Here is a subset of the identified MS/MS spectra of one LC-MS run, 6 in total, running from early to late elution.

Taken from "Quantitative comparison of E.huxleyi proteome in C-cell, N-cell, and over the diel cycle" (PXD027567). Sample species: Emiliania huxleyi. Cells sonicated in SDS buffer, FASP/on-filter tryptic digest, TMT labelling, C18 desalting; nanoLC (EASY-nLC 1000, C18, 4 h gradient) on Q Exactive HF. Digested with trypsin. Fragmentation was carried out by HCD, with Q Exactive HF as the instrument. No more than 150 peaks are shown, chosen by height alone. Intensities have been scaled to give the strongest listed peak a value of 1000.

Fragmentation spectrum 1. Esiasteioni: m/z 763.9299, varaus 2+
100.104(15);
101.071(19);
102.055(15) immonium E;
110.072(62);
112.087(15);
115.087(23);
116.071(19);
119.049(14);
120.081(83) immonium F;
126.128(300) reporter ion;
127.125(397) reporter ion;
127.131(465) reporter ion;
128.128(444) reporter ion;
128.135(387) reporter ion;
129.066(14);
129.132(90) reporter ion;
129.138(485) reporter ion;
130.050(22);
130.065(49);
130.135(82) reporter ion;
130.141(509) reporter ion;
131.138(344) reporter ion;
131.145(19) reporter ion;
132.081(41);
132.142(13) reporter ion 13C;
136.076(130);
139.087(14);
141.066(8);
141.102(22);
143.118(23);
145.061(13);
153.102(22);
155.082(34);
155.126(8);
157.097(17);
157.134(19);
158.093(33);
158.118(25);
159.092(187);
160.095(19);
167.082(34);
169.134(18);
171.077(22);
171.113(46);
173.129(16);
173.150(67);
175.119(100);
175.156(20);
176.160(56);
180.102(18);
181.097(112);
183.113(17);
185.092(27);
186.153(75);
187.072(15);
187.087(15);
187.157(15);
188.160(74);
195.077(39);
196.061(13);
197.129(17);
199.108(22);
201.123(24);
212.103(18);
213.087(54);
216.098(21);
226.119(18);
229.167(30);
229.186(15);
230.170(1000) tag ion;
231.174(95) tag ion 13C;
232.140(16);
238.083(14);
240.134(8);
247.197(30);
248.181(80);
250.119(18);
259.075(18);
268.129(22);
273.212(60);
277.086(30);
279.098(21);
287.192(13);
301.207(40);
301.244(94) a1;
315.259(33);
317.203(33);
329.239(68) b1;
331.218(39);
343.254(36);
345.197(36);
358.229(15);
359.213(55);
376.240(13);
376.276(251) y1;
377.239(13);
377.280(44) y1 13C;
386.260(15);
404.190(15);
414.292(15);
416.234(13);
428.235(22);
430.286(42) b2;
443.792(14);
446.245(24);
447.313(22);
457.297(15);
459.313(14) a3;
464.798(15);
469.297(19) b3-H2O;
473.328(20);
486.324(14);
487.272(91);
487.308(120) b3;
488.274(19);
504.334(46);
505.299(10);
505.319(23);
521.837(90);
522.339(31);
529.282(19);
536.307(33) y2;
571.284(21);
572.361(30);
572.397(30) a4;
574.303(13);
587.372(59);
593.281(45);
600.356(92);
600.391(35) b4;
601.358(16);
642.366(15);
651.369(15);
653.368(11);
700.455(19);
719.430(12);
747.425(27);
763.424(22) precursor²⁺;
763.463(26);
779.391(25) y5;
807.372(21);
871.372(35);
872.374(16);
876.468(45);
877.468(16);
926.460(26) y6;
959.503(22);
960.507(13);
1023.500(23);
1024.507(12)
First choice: [TMT6plex]-VTGIFGGEC[Carbamidomethyl]K[TMT6plex] as its M+1 isotope (99%)
Chemical formula: C62[13C]8H114N14[15N]2O19S; Calculated mass: 1524.8376 Da

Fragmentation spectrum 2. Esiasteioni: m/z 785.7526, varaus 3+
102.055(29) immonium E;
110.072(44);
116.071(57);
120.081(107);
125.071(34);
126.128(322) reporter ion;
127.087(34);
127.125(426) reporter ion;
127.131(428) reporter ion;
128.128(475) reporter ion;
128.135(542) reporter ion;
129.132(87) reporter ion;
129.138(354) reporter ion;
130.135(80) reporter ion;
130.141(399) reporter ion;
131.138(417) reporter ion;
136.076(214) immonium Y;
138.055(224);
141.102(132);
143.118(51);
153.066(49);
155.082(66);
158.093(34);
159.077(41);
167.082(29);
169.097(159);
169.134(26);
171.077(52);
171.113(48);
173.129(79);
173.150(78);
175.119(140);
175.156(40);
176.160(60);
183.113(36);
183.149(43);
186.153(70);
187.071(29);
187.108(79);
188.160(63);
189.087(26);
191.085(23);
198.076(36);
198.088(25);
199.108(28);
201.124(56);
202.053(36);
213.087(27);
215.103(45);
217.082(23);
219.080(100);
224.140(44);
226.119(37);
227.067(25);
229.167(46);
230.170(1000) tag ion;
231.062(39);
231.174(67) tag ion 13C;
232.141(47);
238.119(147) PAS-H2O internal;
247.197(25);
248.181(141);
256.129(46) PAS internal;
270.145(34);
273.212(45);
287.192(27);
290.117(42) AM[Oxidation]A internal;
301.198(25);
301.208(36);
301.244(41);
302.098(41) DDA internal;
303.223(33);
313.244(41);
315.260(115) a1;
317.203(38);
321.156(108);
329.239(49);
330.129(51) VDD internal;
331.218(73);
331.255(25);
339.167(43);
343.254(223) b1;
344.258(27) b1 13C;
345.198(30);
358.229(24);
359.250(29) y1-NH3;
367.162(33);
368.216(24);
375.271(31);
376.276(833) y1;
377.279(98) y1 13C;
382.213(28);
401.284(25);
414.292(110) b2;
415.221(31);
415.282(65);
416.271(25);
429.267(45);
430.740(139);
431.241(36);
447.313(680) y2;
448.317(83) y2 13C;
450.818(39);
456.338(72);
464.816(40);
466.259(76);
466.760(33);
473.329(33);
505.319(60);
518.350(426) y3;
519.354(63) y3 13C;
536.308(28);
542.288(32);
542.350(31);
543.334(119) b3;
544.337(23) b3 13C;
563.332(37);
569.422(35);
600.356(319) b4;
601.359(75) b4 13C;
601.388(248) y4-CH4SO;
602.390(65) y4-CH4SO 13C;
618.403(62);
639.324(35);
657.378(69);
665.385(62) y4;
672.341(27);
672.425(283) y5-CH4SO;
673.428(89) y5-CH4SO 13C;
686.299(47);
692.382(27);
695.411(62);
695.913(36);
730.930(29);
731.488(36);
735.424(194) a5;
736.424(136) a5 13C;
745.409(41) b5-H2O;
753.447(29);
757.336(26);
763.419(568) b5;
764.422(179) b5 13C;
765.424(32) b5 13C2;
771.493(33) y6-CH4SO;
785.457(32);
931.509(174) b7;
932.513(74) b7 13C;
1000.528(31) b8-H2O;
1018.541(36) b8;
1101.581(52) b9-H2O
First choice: [TMT6plex]-IAEGYPASTVDDAVAM[Oxidation]AAK[TMT6plex] as its M+1 isotope (99%)
Chemical formula: C97[13C]8H170N22[15N]2O34S; Calculated mass: 2353.2241 Da

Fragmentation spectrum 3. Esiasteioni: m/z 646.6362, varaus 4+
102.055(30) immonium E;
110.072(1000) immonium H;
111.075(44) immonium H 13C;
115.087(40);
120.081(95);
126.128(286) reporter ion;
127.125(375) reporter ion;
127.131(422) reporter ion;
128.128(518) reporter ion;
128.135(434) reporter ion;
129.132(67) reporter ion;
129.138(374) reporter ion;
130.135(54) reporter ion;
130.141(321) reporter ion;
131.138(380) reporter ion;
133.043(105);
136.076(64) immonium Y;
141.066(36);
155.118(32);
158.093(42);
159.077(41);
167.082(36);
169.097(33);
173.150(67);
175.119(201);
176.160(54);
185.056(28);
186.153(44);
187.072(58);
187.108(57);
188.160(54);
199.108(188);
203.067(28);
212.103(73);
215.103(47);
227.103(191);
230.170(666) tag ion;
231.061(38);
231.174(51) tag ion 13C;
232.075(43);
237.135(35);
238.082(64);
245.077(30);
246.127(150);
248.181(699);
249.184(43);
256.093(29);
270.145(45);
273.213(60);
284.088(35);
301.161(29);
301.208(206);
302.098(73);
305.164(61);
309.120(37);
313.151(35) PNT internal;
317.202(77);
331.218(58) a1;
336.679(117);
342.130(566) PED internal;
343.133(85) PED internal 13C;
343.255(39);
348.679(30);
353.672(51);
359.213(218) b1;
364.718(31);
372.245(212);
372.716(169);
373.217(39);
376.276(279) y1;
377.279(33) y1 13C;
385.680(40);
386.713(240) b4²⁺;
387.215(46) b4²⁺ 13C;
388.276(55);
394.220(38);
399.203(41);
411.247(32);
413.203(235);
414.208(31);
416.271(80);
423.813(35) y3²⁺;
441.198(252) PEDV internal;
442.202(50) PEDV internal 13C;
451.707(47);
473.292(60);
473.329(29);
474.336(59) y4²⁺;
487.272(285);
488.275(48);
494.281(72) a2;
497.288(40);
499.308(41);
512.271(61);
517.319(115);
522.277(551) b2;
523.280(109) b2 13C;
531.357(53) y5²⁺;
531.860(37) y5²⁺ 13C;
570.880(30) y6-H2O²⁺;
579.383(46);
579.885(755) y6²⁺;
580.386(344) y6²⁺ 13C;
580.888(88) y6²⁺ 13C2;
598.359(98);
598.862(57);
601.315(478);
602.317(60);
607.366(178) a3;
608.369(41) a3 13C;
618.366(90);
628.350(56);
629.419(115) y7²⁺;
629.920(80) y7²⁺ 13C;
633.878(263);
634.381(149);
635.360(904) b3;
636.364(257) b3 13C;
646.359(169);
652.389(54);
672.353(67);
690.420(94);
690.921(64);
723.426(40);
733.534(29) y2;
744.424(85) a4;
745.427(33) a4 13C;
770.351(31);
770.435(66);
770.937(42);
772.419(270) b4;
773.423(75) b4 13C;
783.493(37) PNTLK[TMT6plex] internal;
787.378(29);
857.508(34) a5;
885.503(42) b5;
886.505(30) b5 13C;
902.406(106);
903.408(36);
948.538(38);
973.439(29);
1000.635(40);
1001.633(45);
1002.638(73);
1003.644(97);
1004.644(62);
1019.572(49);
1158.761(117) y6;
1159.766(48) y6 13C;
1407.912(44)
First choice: [TMT6plex]-EYLHIPEDVVPNTLK[TMT6plex]K[TMT6plex] as its M+1 isotope (99%)
Chemical formula: C111[13C]12H199N24[15N]3O32; Calculated mass: 2581.5088 Da

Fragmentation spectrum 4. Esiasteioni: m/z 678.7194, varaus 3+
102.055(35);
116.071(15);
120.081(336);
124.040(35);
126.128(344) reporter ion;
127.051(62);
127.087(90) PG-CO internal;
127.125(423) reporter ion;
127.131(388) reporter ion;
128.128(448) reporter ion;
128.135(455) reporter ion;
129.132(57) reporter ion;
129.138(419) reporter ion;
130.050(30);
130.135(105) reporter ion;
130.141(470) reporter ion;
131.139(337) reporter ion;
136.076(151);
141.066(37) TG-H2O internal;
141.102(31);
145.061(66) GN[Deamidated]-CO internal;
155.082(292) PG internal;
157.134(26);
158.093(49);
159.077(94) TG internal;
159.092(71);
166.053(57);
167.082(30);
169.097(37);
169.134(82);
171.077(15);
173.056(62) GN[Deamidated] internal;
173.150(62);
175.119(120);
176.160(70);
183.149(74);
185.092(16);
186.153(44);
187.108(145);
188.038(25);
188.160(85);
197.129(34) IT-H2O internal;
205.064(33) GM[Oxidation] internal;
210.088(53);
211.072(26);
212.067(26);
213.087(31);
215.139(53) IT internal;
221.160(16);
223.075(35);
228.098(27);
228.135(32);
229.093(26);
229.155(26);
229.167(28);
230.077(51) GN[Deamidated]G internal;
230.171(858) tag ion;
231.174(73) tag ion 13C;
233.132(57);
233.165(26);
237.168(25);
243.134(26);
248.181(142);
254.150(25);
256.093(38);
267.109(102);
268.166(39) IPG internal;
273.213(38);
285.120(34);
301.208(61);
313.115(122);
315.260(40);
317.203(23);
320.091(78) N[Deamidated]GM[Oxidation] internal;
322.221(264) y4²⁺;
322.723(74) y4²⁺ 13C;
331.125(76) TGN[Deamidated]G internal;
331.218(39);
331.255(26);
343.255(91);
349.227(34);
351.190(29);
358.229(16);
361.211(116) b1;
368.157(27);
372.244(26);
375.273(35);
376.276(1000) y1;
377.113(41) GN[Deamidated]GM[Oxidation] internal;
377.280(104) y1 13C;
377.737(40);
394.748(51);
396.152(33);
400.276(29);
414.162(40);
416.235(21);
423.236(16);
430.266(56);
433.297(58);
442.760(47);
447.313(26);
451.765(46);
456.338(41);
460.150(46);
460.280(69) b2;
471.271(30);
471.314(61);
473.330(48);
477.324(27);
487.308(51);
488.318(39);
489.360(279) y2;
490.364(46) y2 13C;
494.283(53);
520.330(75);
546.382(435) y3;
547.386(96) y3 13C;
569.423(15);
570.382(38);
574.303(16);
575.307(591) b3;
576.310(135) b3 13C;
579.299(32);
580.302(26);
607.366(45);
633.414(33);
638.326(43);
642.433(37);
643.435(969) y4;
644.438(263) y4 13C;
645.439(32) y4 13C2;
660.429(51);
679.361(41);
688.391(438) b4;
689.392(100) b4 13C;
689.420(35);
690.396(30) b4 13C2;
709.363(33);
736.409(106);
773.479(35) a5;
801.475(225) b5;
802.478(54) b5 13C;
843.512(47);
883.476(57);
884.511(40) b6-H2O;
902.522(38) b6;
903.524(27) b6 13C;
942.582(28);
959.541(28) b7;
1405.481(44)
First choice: [TMT6plex]-MVDLITGN[Deamidated]GM[Oxidation]IPGIK[TMT6plex] (90%)
Chemical formula: C84[13C]8H158N18[15N]2O26S2; Calculated mass: 2033.1307 Da; Mass error: +2.8 ppm; Protein: fructose-bisphosphate aldolase (EHUX00137_LOCUS43421, A0A6T0BKL7)

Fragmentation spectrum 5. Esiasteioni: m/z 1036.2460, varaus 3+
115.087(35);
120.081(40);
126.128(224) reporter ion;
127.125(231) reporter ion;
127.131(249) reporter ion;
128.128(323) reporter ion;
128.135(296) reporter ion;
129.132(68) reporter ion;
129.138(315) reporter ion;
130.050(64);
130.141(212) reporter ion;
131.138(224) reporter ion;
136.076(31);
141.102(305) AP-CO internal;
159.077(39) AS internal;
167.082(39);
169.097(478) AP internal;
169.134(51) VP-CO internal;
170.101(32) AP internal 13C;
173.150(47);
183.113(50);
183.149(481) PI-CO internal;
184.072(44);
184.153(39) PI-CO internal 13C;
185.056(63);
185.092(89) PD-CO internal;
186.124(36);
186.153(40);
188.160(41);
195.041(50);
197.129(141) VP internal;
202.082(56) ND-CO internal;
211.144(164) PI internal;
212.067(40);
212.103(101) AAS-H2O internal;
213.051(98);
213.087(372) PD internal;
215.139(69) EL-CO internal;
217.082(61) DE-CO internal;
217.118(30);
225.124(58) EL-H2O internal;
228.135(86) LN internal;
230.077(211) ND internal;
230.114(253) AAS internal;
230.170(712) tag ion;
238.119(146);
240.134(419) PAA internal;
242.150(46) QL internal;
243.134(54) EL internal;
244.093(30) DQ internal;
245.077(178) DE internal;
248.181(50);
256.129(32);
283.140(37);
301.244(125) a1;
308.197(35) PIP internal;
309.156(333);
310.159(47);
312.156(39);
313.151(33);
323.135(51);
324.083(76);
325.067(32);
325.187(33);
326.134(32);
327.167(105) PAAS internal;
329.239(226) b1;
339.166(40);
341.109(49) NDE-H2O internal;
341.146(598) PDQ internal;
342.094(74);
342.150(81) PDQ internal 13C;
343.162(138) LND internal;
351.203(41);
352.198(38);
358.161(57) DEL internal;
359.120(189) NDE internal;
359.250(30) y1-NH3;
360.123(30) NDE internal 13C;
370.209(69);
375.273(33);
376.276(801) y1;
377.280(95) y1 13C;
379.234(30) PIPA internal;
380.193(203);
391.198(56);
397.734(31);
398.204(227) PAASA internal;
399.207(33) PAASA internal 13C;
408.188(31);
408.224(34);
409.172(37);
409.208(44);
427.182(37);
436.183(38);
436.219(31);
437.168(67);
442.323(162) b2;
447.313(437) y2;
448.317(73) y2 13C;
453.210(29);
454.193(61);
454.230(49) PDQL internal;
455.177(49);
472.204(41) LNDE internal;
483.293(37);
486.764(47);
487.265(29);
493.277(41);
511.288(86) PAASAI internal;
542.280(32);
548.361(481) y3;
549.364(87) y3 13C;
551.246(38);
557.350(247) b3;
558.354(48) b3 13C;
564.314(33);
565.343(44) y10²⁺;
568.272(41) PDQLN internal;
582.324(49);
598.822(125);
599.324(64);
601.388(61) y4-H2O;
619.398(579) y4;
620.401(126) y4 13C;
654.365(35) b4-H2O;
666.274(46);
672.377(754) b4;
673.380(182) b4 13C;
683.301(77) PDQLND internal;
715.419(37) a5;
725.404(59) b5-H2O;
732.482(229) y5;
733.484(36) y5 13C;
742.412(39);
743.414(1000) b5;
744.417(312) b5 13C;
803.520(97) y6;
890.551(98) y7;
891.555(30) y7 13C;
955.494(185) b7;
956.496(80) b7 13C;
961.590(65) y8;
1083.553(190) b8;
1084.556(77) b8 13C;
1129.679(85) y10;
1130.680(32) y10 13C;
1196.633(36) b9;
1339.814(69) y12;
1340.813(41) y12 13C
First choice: [TMT6plex]-VLDDAPDQLNDELVPIPAASAIATAK[TMT6plex] as its M+1 isotope (99%)
Chemical formula: C132[13C]8H231N31[15N]2O45; Calculated mass: 3104.7011 Da

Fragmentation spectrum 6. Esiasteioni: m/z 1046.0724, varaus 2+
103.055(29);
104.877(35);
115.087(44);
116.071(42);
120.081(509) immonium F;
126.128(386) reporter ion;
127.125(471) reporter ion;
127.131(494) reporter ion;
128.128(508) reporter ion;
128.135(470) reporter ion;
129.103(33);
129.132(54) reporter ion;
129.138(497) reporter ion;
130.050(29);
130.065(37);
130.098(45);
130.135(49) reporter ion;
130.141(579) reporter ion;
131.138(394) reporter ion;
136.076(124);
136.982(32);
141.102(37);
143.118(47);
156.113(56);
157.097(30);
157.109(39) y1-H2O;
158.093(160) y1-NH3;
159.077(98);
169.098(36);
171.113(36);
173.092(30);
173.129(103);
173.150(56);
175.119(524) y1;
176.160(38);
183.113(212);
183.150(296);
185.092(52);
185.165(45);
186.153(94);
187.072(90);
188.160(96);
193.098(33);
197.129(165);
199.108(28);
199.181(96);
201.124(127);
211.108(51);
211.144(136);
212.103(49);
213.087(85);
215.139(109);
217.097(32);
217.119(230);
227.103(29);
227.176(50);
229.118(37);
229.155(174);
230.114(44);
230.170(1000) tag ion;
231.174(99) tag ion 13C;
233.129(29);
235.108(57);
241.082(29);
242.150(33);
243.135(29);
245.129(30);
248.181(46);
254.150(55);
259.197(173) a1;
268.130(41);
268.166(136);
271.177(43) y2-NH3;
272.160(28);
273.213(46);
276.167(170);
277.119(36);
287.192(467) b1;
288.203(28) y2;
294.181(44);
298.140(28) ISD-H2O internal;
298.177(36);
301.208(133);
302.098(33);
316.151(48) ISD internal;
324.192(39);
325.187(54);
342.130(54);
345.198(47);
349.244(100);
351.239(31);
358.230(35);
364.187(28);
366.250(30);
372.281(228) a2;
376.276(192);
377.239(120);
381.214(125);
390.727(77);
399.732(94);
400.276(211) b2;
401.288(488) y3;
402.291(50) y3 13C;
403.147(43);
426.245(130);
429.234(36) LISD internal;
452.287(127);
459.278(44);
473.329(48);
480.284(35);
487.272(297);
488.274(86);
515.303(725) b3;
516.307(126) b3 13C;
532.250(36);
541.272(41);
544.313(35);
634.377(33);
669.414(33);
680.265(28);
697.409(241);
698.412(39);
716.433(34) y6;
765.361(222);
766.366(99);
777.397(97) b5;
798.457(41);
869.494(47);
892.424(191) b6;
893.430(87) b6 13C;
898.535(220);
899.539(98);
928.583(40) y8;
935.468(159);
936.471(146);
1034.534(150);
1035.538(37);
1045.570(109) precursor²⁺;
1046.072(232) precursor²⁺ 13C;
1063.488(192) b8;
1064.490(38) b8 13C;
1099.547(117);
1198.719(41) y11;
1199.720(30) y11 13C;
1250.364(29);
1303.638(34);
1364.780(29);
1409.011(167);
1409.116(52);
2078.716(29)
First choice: [TMT6plex]-GIDFDDNGVVLISDLLR as its M+1 isotope (99%)
Chemical formula: C90[13C]4H153N22[15N]O30; Calculated mass: 2089.1258 Da